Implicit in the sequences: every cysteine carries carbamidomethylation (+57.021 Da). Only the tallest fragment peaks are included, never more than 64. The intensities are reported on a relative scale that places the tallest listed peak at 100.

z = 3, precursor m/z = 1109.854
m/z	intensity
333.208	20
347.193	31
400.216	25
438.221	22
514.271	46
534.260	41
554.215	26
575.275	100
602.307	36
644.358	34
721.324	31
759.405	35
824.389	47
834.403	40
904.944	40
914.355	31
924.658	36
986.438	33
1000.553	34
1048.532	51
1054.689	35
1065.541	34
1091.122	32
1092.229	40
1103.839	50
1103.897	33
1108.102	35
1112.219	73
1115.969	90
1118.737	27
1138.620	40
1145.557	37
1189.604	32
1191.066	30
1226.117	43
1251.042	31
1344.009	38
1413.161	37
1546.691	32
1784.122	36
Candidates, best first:
1) TTPAGEYLTAALNDFDPEEYEGLAAIADGANK [60%]
2) none of these [40%]
Neutral mass: 3326.540 Da
Interpreted peaks: 575.275 (y_6), 759.405 (y_8), 824.389 (y_16^2), 1000.553 (y_11), 1103.839 (precursor-18^3), 1189.604 (b_12)

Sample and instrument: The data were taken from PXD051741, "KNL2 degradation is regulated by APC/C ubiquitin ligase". The sample under study is from Arabidopsis thaliana. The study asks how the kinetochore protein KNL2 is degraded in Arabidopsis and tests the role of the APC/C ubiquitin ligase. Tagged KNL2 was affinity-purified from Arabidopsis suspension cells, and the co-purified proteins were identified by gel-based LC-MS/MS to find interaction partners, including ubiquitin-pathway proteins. The sample: extract: IgG bead affinity purification, in-gel tryptic digest. Protease for the digest: trypsin. Instrument = maXis.